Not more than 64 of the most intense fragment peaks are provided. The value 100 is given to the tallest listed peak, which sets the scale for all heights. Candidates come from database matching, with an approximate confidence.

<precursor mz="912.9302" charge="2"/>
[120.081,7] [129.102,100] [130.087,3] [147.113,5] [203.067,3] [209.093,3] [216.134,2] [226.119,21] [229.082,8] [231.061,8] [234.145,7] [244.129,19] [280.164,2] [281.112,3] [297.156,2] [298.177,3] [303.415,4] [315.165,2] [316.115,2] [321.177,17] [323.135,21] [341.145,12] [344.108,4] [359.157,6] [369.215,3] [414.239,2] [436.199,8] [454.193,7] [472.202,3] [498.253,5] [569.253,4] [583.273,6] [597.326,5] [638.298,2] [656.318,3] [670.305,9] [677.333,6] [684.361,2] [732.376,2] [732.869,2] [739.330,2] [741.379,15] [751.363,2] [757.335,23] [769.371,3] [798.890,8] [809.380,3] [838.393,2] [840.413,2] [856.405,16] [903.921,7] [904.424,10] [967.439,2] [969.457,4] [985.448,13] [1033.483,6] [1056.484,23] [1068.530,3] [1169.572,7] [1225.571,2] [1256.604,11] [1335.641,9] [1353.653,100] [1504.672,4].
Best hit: (+42.01)-ADDKPSLAEVSSFDSSK (99%)
Chemical formula: C77H121N19O32
Precursor mass error: +1.8 ppm
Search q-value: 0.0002
Neutral mass: 1823.846 Da
Order taken from the database: A1-D2
Ion assignments:
* 120.081 = imm(F)
* 129.102 = y1-H2O
* 130.087 = y1-NH3
* 147.113 = y1
* 203.067 = int DS
* 216.134 = y2-H2O
* 229.082 = b2
* 231.061 = int DD
* 234.145 = y2
* 244.129 = int DK
* 280.164 = int PSL-H2O
* 298.177 = int PSL
* 316.115 = a3
* 321.177 = y3
* 344.108 = b3
* 359.157 = int DDK
* 369.215 = int PSLA
* 436.199 = y4
* 454.193 = b4-H2O
* 472.202 = b4
* 498.253 = int PSLAE
* 569.253 = b5
* 583.273 = y5
* 597.326 = int PSLAEV
* 670.305 = y6
* 677.333 = y13^2+
* 732.376 = y14-H2O^2+
* 732.869 = y14-NH3^2+
* 739.330 = y7-H2O
* 741.379 = y14^2+
* 751.363 = b7-H2O
* 757.335 = y7
* 769.371 = b7
* 798.890 = y15^2+
* 838.393 = y8-H2O
* 840.413 = b8
* 856.405 = y8
* 903.921 = parent-H2O^2+
* 904.424 = parent-NH3^2+
* 967.439 = y9-H2O
* 969.457 = b9
* 985.448 = y9
* 1056.484 = y10
* 1068.530 = b10
* 1169.572 = y11
* 1225.571 = b12-NH3
* 1256.604 = y12
* 1335.641 = y13-H2O
* 1353.653 = y13
* 1504.672 = b14

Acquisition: The sample was digested using trypsin. The fragmentation method was HCD.